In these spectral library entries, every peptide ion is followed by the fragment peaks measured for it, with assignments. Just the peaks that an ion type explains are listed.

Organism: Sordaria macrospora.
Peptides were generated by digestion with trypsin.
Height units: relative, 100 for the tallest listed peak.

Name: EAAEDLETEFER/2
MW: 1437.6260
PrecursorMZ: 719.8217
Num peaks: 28
102.055 23 a1
120.081 9 Imm-F
143.081 5 internal AA
173.092 40 a2
175.119 27 y1
183.076 14 b2-H2O
201.087 58 b2
201.121 11 internal DL-CO
215.139 7 internal LE-CO
229.118 5 internal DL
243.133 6 internal LE
245.076 11 internal ED
254.114 16 b3-H2O
272.124 14 b3
298.103 11 internal AED-H2O
304.161 9 y2
316.113 30 internal AED
383.153 8 b4-H2O
451.229 24 y3
498.182 24 b5-H2O
580.272 21 y4
681.321 80 y5
792.354 17 y6-H2O
810.361 100 y6
923.448 60 y7
1038.472 96 y8
1149.501 14 y9-H2O
1167.509 55 y9
ID confidence: 0.99

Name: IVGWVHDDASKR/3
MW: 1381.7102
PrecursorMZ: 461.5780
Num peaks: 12
110.072 24 Imm-H
159.092 15 Imm-W
175.119 25 y1
185.165 60 a2
213.160 8 b2
343.175 5 internal VGW
390.245 4 y3
576.310 16 y5
585.785 15 y10^2
691.330 32 y6
828.397 100 y7
927.465 34 y8
ID confidence: 0.99

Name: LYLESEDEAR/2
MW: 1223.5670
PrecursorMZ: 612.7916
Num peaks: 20
86.095 41 Imm-L/I
136.076 55 Imm-Y
175.119 7 y1
215.139 9 internal LE-CO
243.133 9 internal LE
246.155 11 y2
249.160 98 a2
277.155 60 b2
375.198 12 y3
390.239 5 b3
406.196 2 internal YLE
490.225 8 y4
619.267 8 y5
688.288 1 y6-H2O
689.271 1 y6-NH3
706.300 53 y6
817.329 15 y7-H2O
835.344 62 y7
948.426 100 y8
1111.491 13 y9
ID confidence: 0.99

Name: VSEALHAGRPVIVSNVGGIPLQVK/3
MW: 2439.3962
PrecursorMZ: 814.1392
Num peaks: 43
183.149 8 internal IP-CO
187.108 7 b2
211.143 9 internal IP
228.170 8 y2-H2O
246.181 15 y2
288.118 15 internal SEA
298.139 7 b3-H2O
316.151 6 b3
339.202 39 internal PLQ
356.229 6 y3-H2O
357.212 8 y3-NH3
374.240 10 y3
387.187 19 b4
401.203 9 internal SEAL
438.269 15 internal PLQV
472.279 6 a5
500.275 6 b5
584.377 100 y5
609.336 9 a6
637.325 16 b6
708.370 13 b7
754.483 10 y7
757.419 5 b15-NH3^2
808.460 5 prec-NH3^3
808.794 13 prec-NH3^3 M+1
811.503 85 y8
902.541 14 y18^2
910.571 20 y9
921.482 9 b9
971.078 16 y19^2
1024.600 12 y10
1089.615 5 b22-NH3^2
1111.640 29 y11
1117.596 24 b11
1210.717 9 y12
1230.684 40 b12
1329.771 51 b13
1512.828 19 b15-H2O
1530.828 56 b15
1629.905 24 b16
1733.043 25 y17
1743.947 44 b18
1857.029 55 b19
ID confidence: 0.99

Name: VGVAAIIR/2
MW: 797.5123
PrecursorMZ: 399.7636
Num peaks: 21
72.079 100 Imm-V
86.097 9 Imm-L/I
129.103 17 a2
143.118 4 internal VA-CO
157.097 15 b2
171.113 5 internal VA
175.119 20 y1
227.176 1 internal II
228.133 2 internal GVA
242.150 1 internal VAA
256.165 6 b3
271.177 6 y2-NH3
288.203 11 y2
299.171 3 internal GVAA
380.228 1 b5-H2O
384.260 4 y3-NH3
390.758 18 prec-H2O^2
472.325 22 y4
543.362 40 y5
642.432 7 y6
699.455 19 y7
ID confidence: 0.99